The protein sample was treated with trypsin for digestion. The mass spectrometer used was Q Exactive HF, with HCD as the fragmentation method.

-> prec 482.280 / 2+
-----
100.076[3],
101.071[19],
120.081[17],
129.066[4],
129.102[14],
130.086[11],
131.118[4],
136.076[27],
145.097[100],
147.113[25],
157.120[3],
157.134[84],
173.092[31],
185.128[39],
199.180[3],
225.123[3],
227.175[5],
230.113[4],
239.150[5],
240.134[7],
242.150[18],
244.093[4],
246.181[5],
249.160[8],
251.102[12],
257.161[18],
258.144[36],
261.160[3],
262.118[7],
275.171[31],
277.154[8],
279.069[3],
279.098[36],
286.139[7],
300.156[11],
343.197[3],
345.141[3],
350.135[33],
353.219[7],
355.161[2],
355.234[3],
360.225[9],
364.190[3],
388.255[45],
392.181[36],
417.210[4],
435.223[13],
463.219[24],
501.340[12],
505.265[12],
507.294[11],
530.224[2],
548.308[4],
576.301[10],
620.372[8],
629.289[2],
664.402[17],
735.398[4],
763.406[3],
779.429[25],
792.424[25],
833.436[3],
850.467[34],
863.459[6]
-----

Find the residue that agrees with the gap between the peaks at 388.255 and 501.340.
Spacing 113.085 -> leucine or isoleucine (L/I), residue mass 113.084.

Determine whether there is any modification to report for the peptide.
Nope.

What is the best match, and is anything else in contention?
IADYILQK (0.99)

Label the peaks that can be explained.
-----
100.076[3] ?,
101.071[19] imm. Q,
120.081[17] ?,
129.066[4] ?,
129.102[14] y_1-18,
130.086[11] y_1-17,
131.118[4] ?,
136.076[27] imm. Y,
145.097[100] ?,
147.113[25] y_1,
157.120[3] ?,
157.134[84] a_2,
173.092[31] ?,
185.128[39] b_2,
199.180[3] int. IL-28,
225.123[3] ?,
227.175[5] int. IL,
230.113[4] ?,
239.150[5] ?,
240.134[7] ?,
242.150[18] int. LQ,
244.093[4] ?,
246.181[5] ?,
249.160[8] int. YI-28,
251.102[12] int. DY-28,
257.161[18] y_2-18,
258.144[36] y_2-17,
261.160[3] ?,
262.118[7] ?,
275.171[31] y_2,
277.154[8] int. YI,
279.069[3] ?,
279.098[36] int. DY,
286.139[7] ?,
300.156[11] b_3,
343.197[3] ?,
345.141[3] ?,
350.135[33] int. ADY,
353.219[7] ?,
355.161[2] ?,
355.234[3] int. ILQ,
360.225[9] ?,
364.190[3] ?,
388.255[45] y_3,
392.181[36] int. DYI,
417.210[4] ?,
435.223[13] a_4,
463.219[24] b_4,
501.340[12] y_4,
505.265[12] int. DYIL,
507.294[11] ?,
530.224[2] ?,
548.308[4] a_5,
576.301[10] b_5,
620.372[8] ?,
629.289[2] ?,
664.402[17] y_5,
735.398[4] ?,
763.406[3] ?,
779.429[25] y_6,
792.424[25] ?,
833.436[3] y_7-17,
850.467[34] y_7,
863.459[6] ?
-----

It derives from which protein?
Cilia- and flagella-associated protein 45 (CFAP45, A8I9E8), residues 296 to 303.

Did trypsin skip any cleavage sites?
No missed cleavages.